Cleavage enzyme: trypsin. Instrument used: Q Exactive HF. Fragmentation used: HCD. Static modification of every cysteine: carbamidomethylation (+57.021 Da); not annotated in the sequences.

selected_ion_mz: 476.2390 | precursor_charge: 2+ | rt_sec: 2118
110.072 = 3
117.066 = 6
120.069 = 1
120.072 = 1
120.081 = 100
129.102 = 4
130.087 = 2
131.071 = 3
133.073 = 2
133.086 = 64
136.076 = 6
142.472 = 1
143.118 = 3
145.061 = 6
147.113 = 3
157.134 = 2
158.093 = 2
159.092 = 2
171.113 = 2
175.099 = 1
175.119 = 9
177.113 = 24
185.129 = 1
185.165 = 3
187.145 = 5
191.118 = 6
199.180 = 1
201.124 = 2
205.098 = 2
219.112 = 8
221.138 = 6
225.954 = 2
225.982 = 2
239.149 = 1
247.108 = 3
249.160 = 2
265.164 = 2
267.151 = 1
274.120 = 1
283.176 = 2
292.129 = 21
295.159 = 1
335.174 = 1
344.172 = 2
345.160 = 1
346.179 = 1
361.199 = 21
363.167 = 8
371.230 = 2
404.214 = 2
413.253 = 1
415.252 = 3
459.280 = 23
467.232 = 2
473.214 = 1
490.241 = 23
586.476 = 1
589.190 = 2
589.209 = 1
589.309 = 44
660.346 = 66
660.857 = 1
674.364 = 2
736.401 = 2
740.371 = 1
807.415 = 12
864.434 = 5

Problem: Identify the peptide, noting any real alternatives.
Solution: SGFAVEWR
Posterior probability: 0.99

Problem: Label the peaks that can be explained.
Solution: 120.081 is immonium F | 660.346 is y5 | 589.309 is y4 | 490.241 is y3 | 361.199 is y2 | 292.129 is b3 | 807.415 is y6 | 175.119 is y1 | 219.112 is int FA | 363.167 is b4 | 117.066 is a2 | 145.061 is b2 | 191.118 is int FA-CO | 864.434 is y7 | 143.118 is int AV-CO | 171.113 is int AV | 344.172 is y2-NH3 | 205.098 is int GF | 159.092 is immonium W | 467.232 is prec-H2O^2 | 404.214 is y6^2 | 158.093 is y1-NH3 | 335.174 is a4 | 295.159 is y4^2 | 274.120 is b3-H2O | 473.214 is y3-NH3 | 345.160 is b4-H2O